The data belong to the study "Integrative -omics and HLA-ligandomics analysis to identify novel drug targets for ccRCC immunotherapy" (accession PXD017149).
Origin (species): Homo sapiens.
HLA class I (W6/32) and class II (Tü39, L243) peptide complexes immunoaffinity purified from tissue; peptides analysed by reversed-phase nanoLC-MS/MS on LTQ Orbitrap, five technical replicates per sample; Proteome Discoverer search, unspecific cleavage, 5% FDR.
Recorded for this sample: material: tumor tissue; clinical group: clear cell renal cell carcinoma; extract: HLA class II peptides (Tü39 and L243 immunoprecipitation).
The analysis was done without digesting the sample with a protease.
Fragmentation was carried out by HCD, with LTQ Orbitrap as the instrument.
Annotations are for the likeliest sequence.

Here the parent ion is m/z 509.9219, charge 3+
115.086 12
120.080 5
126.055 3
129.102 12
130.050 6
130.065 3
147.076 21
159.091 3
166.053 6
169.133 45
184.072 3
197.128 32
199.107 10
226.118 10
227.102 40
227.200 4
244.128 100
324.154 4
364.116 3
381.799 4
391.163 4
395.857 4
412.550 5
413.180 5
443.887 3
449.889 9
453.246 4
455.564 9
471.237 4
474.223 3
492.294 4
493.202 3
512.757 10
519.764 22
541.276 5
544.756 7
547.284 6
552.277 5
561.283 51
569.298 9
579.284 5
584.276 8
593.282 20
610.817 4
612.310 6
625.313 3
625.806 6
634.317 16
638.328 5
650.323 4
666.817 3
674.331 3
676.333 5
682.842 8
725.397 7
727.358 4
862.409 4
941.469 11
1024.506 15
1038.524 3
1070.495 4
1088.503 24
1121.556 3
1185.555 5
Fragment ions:
y1 147.076
y2 244.128
y3 391.163
b2 197.128
b10 2+ 569.298
y1-NH3 130.050
y2-H2O 226.118
y2-NH3 227.102
y7-CH4SO 727.358
y9-NH3 1088.503
y9-NH3 2+ 544.756
a2 169.133
internal PPE 324.154
internal TDM(+15.99) 364.116
internal PEW 413.180
internal PEWK 541.276
internal PEWKA 612.310
internal PPEWK 638.328
internal PEWKAL 725.397
Imm-W 159.091
Candidate: VPPEWKALTDM(+15.99)PQ
Match probability: 90%
Mods: oxidation on M11
Formula: C69H106N16O21S
Calculated mass: 1526.7439 Da
Intensity explained: 50%
Cleavages seen: 4 of 12
Observed mass: 1526.744 Da
Order not shown by the fragments: V1-P2, P3-D10